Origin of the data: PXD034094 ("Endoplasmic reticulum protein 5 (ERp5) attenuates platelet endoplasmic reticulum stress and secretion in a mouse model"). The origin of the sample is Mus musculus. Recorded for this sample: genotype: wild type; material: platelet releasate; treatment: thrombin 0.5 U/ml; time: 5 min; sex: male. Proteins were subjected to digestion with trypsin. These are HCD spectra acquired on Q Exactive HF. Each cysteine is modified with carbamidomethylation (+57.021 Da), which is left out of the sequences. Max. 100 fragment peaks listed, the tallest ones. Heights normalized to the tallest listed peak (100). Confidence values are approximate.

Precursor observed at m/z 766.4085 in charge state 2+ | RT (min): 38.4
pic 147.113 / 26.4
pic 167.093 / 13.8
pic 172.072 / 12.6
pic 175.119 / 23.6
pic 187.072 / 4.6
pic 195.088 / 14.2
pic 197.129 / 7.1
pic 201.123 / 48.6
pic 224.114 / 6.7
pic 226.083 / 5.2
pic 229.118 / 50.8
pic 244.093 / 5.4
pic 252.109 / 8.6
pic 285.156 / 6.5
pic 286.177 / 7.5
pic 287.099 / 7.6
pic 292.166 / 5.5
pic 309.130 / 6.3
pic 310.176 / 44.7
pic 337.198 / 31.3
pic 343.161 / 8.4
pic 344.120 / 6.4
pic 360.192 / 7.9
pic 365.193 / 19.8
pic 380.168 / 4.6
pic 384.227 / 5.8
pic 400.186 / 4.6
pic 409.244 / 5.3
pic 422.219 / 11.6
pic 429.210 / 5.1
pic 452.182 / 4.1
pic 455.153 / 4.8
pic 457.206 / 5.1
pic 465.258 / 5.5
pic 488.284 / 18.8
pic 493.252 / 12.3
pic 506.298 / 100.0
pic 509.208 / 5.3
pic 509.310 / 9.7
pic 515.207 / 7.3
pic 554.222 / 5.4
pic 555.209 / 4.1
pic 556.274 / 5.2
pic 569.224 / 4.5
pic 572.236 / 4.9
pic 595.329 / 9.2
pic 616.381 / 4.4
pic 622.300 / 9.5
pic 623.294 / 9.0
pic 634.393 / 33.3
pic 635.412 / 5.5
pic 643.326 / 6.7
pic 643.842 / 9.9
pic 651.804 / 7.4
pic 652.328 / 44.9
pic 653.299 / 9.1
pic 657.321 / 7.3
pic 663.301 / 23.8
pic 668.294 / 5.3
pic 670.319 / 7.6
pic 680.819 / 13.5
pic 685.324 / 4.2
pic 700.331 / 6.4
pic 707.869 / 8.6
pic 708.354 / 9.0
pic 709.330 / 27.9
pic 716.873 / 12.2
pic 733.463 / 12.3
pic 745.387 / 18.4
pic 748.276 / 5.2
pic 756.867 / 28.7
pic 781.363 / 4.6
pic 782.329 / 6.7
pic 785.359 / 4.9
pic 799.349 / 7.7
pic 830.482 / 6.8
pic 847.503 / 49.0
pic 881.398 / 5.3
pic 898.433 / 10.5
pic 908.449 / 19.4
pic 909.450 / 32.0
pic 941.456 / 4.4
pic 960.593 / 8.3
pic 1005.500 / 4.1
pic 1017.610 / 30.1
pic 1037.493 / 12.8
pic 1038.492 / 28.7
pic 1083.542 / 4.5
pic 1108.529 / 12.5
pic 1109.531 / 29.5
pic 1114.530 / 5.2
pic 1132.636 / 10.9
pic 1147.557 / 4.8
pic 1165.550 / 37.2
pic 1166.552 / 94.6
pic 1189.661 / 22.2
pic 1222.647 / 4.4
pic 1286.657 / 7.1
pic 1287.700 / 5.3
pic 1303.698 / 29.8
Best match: VENGDGINVKPVYK [50%]; else VENGDGLNVKPVYK [50%]
The sequence fits with Ile and with Leu.
What each peak is (best match): 147.11 -> y1 | 172.07 -> int(NG) | 197.13 -> int(PV) | 201.12 -> a2 | 226.08 -> int(EN-H2O) | 229.12 -> b2 | 244.09 -> int(EN) | 285.16 -> int(GIN) | 287.10 -> int(NGD) | 292.17 -> y2-H2O | 310.18 -> y2 | 343.16 -> b3 | 344.12 -> int(NGDG) | 360.19 -> int(PVY) | 384.23 -> int(GINV) | 400.19 -> b4 | 409.24 -> y3 | 506.30 -> y4 | 509.31 -> y9++ | 515.21 -> b5 | 554.22 -> b6-H2O | 555.21 -> b6-NH3 | 572.24 -> b6 | 595.33 -> y11++ | 634.39 -> y5 | 643.84 -> y12-NH3++ | 657.32 -> a7 | 668.29 -> b7-NH3 | 685.32 -> b7 | 707.87 -> y13-H2O++ | 708.35 -> y13-NH3++ | 716.87 -> y13++ | 733.46 -> y6 | 782.33 -> b8-NH3 | 799.35 -> b8 | 830.48 -> y7-NH3 | 847.50 -> y7 | 881.40 -> b9-NH3 | 898.43 -> b9 | 960.59 -> y8 | 1017.61 -> y9 | 1132.64 -> y10 | 1189.66 -> y11 | 1222.65 -> b12 | 1286.66 -> y12-NH3 | 1303.70 -> y12
Looks chimeric with: IGGHGAEYGAEALER [z=2] - 175.12 -> y1 | 365.19 -> b4 | 488.28 -> y4 | 493.25 -> b6 | 745.39 -> y7 | 785.36 -> b8 | 908.45 -> y8 | 1037.49 -> y9 | 1108.53 -> y10 | 1165.55 -> y11